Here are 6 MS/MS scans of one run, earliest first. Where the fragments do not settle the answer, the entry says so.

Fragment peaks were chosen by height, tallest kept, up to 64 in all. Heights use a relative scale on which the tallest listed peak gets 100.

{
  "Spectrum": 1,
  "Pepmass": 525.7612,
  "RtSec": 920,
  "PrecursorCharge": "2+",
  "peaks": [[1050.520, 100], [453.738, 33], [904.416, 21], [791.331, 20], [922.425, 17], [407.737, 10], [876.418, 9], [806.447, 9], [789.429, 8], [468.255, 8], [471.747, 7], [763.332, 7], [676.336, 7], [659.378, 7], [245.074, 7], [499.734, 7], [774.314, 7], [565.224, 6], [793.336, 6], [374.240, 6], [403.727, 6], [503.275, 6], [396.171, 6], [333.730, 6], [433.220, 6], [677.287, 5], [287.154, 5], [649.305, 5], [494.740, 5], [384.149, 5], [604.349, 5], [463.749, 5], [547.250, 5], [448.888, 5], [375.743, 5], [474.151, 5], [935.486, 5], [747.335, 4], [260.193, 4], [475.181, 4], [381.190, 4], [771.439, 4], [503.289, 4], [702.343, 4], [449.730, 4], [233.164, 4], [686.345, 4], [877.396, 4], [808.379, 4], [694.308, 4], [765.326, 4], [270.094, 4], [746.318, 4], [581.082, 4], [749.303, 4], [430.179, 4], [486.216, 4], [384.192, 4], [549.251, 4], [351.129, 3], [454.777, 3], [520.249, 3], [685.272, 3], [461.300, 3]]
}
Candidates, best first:
* DEFRENLK (99%)
What each peak is: 260.193: y(2) +LK, 374.240: y(3) +N, 503.289: y(4) +E, 659.378: y(5) +R, 806.447: y(6) +F, 403.727: y(6) 2+, 935.486: y(7) +E, 468.255: y(7) 2+, 245.074: b(2) +DE, 677.287: b(5) +FRE, 791.331: b(6) +N, 396.171: b(6) 2+, 904.416: b(7) +L, 789.429: y(6)-NH3, 774.314: b(6)-NH3, 763.332: a(6), 876.418: a(7), 1050.520: precursor, 433.220: int EFR

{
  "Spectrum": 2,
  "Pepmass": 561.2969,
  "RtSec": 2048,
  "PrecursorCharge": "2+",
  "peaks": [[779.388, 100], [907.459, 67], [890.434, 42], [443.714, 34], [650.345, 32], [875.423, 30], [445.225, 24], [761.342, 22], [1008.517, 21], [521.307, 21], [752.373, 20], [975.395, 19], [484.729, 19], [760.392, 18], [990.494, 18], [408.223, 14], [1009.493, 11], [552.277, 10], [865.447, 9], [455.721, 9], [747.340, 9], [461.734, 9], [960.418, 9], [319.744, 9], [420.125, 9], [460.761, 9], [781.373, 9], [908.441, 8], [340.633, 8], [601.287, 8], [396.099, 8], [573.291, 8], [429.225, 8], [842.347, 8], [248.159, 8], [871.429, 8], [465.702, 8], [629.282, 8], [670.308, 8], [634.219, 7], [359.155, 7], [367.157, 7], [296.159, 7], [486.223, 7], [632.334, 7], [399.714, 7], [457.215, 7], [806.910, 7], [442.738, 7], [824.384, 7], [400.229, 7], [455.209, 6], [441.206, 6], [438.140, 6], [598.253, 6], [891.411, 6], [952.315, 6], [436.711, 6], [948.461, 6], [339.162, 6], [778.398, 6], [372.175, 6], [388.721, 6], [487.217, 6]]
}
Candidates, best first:
* LTQEEINFK (99%)
What each peak is: 408.223: y(3) +NFK, 521.307: y(4) +I, 650.345: y(5) +E, 779.388: y(6) +E, 907.459: y(7) +Q, 1008.517: y(8) +T, 601.287: b(5), 632.334: y(5)-H2O, 890.434: y(7)-NH3, 445.225: y(7)-H2O 2+, 990.494: y(8)-H2O, 455.209: b(4)-NH3, 359.155: int TQE, 372.175: int EEI

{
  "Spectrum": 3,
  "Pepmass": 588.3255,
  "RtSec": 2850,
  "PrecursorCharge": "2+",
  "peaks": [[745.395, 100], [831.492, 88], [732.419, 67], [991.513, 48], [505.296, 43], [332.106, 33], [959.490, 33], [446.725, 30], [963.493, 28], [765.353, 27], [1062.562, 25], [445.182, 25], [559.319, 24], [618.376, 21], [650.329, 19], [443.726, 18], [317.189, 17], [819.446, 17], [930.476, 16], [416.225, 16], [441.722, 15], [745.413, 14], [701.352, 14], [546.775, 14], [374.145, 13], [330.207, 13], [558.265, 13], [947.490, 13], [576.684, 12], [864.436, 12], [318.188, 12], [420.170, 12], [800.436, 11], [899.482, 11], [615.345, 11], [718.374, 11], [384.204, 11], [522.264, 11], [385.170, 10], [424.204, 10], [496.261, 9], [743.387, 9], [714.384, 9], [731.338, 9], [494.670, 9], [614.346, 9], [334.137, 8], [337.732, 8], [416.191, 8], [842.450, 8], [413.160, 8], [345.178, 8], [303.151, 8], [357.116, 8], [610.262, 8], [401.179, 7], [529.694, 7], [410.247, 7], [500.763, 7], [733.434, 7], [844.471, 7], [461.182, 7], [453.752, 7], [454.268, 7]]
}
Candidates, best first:
* LAC(+57.02)VNISASLK (99%)
What each peak is: 505.296: y(5), 618.376: y(6) +I, 732.419: y(7) +N, 831.492: y(8) +V, 991.513: y(9) +C(+57.02), 496.261: y(9) 2+, 1062.562: y(10) +A, 558.265: b(5), 374.145: int C(+57.02)VN, 445.182: int AC(+57.02)VN

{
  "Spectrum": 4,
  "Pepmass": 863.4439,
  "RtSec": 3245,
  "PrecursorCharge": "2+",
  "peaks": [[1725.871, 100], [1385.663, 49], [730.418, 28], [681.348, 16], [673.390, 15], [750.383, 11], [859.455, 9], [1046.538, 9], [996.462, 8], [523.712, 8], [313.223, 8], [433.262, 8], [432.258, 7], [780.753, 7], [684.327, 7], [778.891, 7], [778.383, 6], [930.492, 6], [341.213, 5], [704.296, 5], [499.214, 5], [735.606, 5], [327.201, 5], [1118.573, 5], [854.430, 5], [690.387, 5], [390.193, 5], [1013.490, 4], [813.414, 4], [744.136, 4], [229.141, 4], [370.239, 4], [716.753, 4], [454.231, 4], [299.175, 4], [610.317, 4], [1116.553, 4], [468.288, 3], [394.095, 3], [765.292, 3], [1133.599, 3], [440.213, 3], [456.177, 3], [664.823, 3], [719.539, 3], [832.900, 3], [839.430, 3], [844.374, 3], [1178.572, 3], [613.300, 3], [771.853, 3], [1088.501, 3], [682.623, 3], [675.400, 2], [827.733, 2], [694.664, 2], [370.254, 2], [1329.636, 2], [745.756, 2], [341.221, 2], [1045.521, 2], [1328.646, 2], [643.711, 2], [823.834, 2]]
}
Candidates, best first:
* VAGLGPDADAEGGLAGTVR (99%)
What each peak is: 432.258: y(4), 673.390: y(7) +GLA, 730.418: y(8) +G, 859.455: y(9) +E, 930.492: y(10) +A, 1045.521: y(11) +D, 1116.553: y(12) +A, 1328.646: y(14) +PD, 664.823: y(14) 2+, 1385.663: y(15) +G, 778.383: y(17) 2+ +GL, 341.221: b(4), 610.317: b(7) +GPD, 681.348: b(8) +A, 996.462: b(11) +DAE, 684.327: y(15)-H2O 2+, 313.223: a(4), 854.430: precursor-H2O 2+, 1725.871: precursor, 778.891: y(17) 2+ isotope

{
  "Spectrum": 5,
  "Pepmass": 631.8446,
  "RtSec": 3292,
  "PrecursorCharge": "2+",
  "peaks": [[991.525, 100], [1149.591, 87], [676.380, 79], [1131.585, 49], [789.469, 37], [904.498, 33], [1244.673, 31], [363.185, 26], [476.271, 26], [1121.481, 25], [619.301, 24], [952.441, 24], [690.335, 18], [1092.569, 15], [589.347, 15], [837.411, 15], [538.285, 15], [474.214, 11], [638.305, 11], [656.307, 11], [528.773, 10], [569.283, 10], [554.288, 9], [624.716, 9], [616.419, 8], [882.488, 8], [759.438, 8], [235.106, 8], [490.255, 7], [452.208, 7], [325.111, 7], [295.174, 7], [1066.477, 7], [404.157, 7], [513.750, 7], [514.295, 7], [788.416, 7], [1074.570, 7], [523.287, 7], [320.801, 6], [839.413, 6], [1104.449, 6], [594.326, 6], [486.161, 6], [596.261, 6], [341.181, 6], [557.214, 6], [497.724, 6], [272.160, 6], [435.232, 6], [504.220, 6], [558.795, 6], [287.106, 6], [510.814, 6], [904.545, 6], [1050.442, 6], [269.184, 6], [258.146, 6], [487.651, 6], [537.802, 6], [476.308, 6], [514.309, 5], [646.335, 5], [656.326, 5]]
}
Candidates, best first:
* IGTSDISLLSEK (99%)
What each peak is: 363.185: y(3) +SEK, 476.271: y(4) +L, 589.347: y(5) +L, 676.380: y(6) +S, 789.469: y(7) +I, 904.498: y(8) +D, 991.525: y(9) +S, 1092.569: y(10) +T, 1149.591: y(11) +G, 272.160: b(3) +IGT, 474.214: b(5) +SD, 258.146: y(2)-H2O, 1074.570: y(10)-H2O, 538.285: y(10)-NH3 2+, 1131.585: y(11)-H2O, 341.181: b(4)-H2O, 569.283: b(6)-H2O, 656.326: b(7)-H2O, 882.488: b(9)-H2O

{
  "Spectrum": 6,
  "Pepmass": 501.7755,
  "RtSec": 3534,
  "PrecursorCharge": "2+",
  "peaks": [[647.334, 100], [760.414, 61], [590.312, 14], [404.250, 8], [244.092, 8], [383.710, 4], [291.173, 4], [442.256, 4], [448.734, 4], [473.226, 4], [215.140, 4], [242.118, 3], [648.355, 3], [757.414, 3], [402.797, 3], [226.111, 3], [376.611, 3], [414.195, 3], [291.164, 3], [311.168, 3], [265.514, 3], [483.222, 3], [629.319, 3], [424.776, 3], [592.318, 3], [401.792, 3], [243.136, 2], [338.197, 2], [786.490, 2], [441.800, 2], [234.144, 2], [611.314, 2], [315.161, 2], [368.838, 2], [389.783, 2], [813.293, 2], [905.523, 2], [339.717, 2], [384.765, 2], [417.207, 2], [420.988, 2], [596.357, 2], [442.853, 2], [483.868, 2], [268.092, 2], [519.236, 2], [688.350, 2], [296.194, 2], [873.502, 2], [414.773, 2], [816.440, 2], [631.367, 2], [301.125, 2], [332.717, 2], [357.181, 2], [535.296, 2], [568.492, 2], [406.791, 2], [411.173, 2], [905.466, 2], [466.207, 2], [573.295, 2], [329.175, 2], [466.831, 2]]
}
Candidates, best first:
* ELLENEKK (80%)
What each peak is: 404.250: y(3) +EKK, 647.334: y(5) +EN, 760.414: y(6) +L, 873.502: y(7) +L, 243.136: b(2) +EL, 629.319: y(5)-H2O, 315.161: y(5)-H2O 2+, 215.140: a(2), 244.092: int EN

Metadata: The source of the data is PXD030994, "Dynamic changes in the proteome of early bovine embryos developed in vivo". The material is from Bos taurus. Enzymatic digestion was performed using trypsin. MS instrument: timsTOF Pro.